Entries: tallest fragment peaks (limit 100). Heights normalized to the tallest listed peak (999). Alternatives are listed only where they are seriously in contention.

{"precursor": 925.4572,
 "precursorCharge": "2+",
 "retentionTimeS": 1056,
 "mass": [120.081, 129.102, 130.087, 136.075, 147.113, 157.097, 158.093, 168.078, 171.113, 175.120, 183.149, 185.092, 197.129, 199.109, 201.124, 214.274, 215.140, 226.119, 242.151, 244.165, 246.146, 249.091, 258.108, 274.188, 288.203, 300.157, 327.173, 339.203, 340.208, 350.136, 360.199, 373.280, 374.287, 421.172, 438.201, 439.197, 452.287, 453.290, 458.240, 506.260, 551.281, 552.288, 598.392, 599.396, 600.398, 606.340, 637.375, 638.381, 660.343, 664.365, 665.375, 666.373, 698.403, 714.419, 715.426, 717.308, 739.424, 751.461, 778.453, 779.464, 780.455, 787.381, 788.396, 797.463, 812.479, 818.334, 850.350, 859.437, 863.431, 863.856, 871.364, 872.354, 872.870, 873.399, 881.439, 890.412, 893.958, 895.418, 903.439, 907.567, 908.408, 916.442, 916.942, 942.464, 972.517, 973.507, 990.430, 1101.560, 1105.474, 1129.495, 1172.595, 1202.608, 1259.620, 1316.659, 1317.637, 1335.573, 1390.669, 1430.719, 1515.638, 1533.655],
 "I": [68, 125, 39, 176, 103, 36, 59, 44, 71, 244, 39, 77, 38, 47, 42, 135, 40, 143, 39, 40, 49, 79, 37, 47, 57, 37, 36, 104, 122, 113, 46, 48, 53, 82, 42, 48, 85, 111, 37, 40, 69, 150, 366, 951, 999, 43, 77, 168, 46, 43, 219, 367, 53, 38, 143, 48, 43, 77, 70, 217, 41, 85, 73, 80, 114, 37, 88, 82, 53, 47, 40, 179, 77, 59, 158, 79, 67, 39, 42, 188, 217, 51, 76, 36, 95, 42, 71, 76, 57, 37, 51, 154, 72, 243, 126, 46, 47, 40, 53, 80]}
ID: YADALGSAELAQNSVQGR - 0.99
Elemental formula: C77H124N24O29
Intensity explained: 16%
Cleavages seen: 12 of 17
Measured neutral mass: 1848.900 Da
Order not fixed by the main ion series: Y1-D3, N13-V15, Q16-G17
Explained peaks:
imm. Y: 136.075
y1-NH3: 158.093
y1: 175.120
b3: 350.136
y3: 360.199
b4: 421.172
y10 2+: 551.281
y6: 660.343
y7: 788.396
y8: 859.437
precursor-H2O 2+: 916.442
precursor-NH3 2+: 916.942
y9: 972.517
y10: 1101.560
y11: 1172.595
y12: 1259.620
y13: 1316.659

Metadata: Enzyme used for proteolysis: trypsin. Precursors were fragmented using HCD; instrument: Q Exactive HF.